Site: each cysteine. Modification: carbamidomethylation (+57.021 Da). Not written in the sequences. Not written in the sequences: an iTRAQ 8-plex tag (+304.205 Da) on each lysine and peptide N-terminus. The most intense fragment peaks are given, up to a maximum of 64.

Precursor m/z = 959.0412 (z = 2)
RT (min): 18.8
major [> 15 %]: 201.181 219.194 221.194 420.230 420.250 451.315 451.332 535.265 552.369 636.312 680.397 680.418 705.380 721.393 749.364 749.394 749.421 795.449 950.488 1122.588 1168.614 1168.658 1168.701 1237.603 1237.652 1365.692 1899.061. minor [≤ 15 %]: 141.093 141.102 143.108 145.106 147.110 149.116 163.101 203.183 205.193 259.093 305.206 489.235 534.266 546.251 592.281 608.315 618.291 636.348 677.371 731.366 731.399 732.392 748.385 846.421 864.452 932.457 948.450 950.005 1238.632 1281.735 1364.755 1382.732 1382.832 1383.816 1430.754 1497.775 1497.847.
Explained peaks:
y1+ 451.32
internal PLYD 489.24
b2+ 535.27
internal PLYDG 546.25
y2+ 552.37
a3+ 608.32
b3+ 636.31
y4+ 680.42
b4-H2O+ 731.40
b4+ 749.39
y11++ 749.42
y5+ 795.45
p-H2O++ 950.01
b7+ 1122.59
y8+ 1168.66
b8+ 1237.60
y9+ 1281.74
y10-H2O+ 1364.76
b10+ 1365.69
Assignment: DDTLPLYDGATK
How sure: 0.99
Theoretical neutral mass: 1916.0352 Da
Matched intensity: 44%
Backbone bonds with an ion: 8 of 11
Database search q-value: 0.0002
Precursor neutral mass: 1916.068 Da
Residues whose order the peaks leave open: P5-Y7, G9-A10

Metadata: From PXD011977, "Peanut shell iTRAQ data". Organism: Arachis hypogaea. Sample conditions: run type: fraction series; material: shell; extract: high-pH reversed-phase peptide fraction; itraq channels: mixed treatment conditions. The sample was digested using trypsin. Recorded on TripleTOF 5600.